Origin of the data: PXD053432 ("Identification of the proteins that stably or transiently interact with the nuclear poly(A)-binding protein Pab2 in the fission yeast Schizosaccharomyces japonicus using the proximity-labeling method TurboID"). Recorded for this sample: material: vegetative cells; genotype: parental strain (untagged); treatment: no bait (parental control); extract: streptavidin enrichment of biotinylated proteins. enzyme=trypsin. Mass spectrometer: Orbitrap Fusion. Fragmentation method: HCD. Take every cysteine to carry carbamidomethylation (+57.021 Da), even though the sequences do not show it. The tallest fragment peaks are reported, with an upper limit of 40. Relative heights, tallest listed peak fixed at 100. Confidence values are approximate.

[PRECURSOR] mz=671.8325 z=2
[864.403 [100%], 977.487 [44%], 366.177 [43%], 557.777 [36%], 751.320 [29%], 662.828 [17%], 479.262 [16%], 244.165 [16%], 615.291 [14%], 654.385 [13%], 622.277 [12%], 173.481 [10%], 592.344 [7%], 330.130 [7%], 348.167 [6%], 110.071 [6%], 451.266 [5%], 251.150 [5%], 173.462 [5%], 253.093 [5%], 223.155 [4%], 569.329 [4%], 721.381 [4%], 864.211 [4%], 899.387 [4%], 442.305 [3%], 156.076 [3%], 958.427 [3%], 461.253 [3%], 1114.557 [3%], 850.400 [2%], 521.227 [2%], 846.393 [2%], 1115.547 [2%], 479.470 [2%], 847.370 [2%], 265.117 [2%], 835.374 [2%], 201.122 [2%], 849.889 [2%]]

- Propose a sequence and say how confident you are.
  IDHILETCWR 0.99

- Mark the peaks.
  y3 +CWR 521.23, y4 +T 622.28, y5 +E 751.32, y6 +L 864.40, y7 +I 977.49, y8^2+ +H 557.78, y9^2+ +D 615.29, b3 +IDH 366.18, b4 +I 479.26, b5 +L 592.34, y6-H2O 846.39, y6-NH3 847.37, b3-H2O 348.17, b4-H2O 461.25, a2 201.12, a4 451.27, precursor-H2O^2+ 662.83, int. HI-CO 223.16, int. HI 251.15, int. DH 253.09, imm(H) 110.07

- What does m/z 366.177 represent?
  You are looking at b3 at m/z 366.177, which corresponds to the first 3 residues (IDH), charge 1+.

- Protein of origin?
  Pyruvate decarboxylase (SJAG_04842, B6K7W8), residues 153 to 162 (shared; other genes: 1).

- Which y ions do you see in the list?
  y3, y4, y5, y6, y7, y8 and y9.

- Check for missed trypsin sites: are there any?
  None.